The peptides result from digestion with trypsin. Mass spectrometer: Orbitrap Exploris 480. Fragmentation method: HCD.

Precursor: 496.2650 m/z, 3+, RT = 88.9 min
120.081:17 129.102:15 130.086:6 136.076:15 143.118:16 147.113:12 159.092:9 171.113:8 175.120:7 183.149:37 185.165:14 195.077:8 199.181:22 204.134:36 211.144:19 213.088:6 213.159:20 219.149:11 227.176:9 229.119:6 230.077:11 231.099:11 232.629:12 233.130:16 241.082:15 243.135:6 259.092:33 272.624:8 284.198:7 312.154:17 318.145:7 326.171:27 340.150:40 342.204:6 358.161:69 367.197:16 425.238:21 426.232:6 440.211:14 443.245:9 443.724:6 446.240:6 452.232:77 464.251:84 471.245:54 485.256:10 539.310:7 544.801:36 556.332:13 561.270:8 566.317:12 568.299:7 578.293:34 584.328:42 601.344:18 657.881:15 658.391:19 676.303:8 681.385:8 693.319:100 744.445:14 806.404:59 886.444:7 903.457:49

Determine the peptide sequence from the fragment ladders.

Since the precursor at m/z 496.2650 has charge 3+, its neutral mass is 1485.773 Da.

y-ion ladder, read starting at the C-terminus, from H2O plus a proton (19.018):
y1 147.113: +128.095 = K
y2 204.134: +57.021 = G
y3 367.197: +163.063 = Y
y4 464.251: +97.054 = P
y5 578.293: +114.042 = N
y6 693.319: +115.026 = D
y7 806.404: +113.085 = L/I
y8 903.457: +97.053 = P
Subtract the last y ion from the whole peptide (MH+): 583.32 = unidentified residues

b ions: N-terminus first, starting mass one proton (1.007):
b2 259.092: +258.085 = tentatively E + E
b3 358.161: +99.069 = V
b4 471.245: +113.084 = L/I
b5 584.328: +113.083 = L/I
b6 681.385: +97.057 = P

These steps get as far as {258.085}VLLPLDNPYGK, leaving the gaps open. Mass does not tell L from I, so L stands for either.

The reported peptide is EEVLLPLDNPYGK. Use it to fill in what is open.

258.085 = EE (calculated 258.085)
Total: 1485.772 Da calculated, 1485.773 Da from the precursor.

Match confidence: 99%
Peak identities: 129.10 = y1-H2O; 130.09 = y1-NH3; 136.08 = immonium Y; 147.11 = y1; 183.15 = int(LP-CO); 185.17 = int(VL-CO); 199.18 = int(LL-CO); 204.13 = y2; 211.14 = int(LP); 213.16 = int(VL); 227.18 = int(LL); 229.12 = int(EV); 230.08 = int(DN); 231.10 = a2; 232.63 = y4++; 241.08 = b2-H2O; 259.09 = b2; 318.15 = int(PYG); 326.17 = int(PLD); 340.15 = b3-H2O; 342.20 = int(EVL); 358.16 = b3; 367.20 = y3; 440.21 = int(PLDN); 446.24 = y4-H2O; 452.23 = y8++; 464.25 = y4; 471.25 = b4; 556.33 = a5; 561.27 = y5-NH3; 566.32 = b5-H2O; 578.29 = y5; 584.33 = b5; 681.39 = b6; 693.32 = y6; 806.40 = y7; 903.46 = y8